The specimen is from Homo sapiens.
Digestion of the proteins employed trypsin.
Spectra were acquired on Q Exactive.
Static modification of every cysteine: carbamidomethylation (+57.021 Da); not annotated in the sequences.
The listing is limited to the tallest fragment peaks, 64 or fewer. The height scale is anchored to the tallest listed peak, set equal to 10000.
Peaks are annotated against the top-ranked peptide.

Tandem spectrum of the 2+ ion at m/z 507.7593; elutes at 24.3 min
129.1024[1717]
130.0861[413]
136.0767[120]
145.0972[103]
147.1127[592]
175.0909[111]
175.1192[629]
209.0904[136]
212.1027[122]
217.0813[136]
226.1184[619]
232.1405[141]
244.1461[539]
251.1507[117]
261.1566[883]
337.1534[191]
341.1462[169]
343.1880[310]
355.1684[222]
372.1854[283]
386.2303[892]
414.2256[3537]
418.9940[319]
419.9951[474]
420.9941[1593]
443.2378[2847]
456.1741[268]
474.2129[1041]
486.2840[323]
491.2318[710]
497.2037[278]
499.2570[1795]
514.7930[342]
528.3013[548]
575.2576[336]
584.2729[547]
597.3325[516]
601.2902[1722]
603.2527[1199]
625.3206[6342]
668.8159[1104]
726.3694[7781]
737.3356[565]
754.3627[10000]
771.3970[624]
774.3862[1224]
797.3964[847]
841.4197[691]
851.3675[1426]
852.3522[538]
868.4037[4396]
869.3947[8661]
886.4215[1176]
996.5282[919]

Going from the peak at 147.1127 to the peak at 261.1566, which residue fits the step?
The residue mass of asparagine (N) is 114.0429, which matches the gap of 114.0439.

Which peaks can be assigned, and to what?
y1-H2O: 129.1024
y1-NH3: 130.0861
y1: 147.1127
internal PN: 212.1027
y2: 261.1566
internal PNE: 341.1462
b2: 343.1880
y3-H2O: 372.1854
a3: 386.2303
b3: 414.2256
y5-NH3: 584.2729
y5: 601.2902
b5: 625.3206
a6: 726.3694
b6-NH3: 737.3356
b6: 754.3627
b7: 868.4037

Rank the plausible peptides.
RWAPNENK 0.98

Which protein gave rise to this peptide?
Actin-related protein 2/3 complex subunit 1B (ARPC1B, O15143), residues 103 to 110.

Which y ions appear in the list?
y1, y2 and y5.

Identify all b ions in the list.
b2, b3, b5, b6 and b7.